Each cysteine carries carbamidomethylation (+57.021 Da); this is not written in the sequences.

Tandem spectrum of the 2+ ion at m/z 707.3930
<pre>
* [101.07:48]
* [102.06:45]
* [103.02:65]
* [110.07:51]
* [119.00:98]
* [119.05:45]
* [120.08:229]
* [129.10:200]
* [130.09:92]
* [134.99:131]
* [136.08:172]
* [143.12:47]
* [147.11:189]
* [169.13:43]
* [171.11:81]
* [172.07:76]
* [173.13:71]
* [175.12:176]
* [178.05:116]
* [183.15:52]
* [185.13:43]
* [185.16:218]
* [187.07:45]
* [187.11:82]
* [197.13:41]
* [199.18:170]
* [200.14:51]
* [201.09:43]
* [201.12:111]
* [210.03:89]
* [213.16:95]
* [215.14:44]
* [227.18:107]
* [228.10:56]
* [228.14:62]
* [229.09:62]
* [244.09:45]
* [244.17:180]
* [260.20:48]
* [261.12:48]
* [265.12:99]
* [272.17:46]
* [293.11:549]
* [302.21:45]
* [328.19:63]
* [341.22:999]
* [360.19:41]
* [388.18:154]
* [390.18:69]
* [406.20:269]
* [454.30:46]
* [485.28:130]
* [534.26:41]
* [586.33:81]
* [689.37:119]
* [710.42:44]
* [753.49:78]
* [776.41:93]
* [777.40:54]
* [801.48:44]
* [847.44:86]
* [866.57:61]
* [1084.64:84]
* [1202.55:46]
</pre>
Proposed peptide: GNGTSMISLVIPPK
Confidence in the match: confident
Protein: Eukaryotic peptide chain release factor subunit 1 (SUP45, P12385)
Protein positions: 26-39
Taxon: Saccharomyces cerevisiae
Order taken from the database: G1-N2, S5-M6, S8-V10
Fragment ions: 147.11 (y1); 244.17 (y2); 341.22 (y3); 454.30 (y4); 753.49 (y7); 866.57 (y8); 1084.64 (y10); 172.07 (b2); 229.09 (b3); 129.10 (y1-H2O); 130.09 (y1-NH3)

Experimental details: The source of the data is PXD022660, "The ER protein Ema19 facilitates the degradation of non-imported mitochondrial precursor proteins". Species listed for the study: Chlamydomonas reinhardtii and Saccharomyces cerevisiae. Yeast grown in full glucose medium, glass-bead lysis, GFP-Trap pull-down, on-bead trypsin digest, C18 stage tips; 30 cm C18 column, 90 min gradient, Q Exactive HF, data-dependent top15 HCD. Sample details: material: cell lysate; medium: full medium with 2% glucose; extract: GFP-Trap co-immunoprecipitation, on-bead tryptic digest. Enzymatic digestion was performed using trypsin. The data come from Q Exactive HF. Peaks come from MaxQuant's processed lists, in which most multiply charged fragments are given as 1+.